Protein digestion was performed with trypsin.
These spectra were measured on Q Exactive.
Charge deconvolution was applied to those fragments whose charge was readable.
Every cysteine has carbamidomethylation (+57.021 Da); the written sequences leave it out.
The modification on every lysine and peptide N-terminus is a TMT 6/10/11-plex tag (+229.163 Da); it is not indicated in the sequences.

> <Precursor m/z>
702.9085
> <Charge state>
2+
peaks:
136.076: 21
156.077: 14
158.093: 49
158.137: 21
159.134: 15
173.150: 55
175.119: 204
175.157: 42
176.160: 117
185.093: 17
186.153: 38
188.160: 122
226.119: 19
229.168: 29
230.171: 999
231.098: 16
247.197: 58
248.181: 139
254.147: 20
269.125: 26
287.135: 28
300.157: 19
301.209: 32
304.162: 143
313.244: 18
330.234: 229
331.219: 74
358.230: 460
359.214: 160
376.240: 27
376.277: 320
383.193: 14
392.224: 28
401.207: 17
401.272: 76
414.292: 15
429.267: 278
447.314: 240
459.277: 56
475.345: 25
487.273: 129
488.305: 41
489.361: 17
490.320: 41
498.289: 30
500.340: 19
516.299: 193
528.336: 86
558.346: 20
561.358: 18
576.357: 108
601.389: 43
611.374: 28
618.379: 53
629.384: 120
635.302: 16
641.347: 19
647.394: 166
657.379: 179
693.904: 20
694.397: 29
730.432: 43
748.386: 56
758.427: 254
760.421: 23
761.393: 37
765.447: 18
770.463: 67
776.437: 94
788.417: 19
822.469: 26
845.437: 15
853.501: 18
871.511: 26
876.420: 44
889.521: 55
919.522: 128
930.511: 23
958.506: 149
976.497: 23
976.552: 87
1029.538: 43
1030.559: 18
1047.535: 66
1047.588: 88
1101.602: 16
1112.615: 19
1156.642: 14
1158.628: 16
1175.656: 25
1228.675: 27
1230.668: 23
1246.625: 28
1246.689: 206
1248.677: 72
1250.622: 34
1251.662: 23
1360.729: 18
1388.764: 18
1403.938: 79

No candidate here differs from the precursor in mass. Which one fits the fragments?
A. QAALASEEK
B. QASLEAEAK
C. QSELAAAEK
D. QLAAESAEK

It is B, QASLEAEAK. The counts of b and y ions that match are 6 for A, 15 for B, 7 for C and 5 for D.

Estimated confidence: almost certain, 99%
What each peak is:
230.171	intact tag
330.234	a1
358.230	b1
376.277	y1
401.207	internal ASLE
401.272	a2
429.267	b2
447.314	y2
488.305	a3
498.289	b3-H2O
516.299	b3
558.346	y3-H2O
576.357	y3
601.389	a4
611.374	b4-H2O
629.384	b4
647.394	y4
693.904	precursor-H2O++
694.397	precursor-NH3++
730.432	a5
758.427	b5
776.437	y5
871.511	y6-H2O
889.521	y6
930.511	a7
958.506	b7
976.552	y7
1029.538	b8
1030.559	y8-NH3
1047.588	y8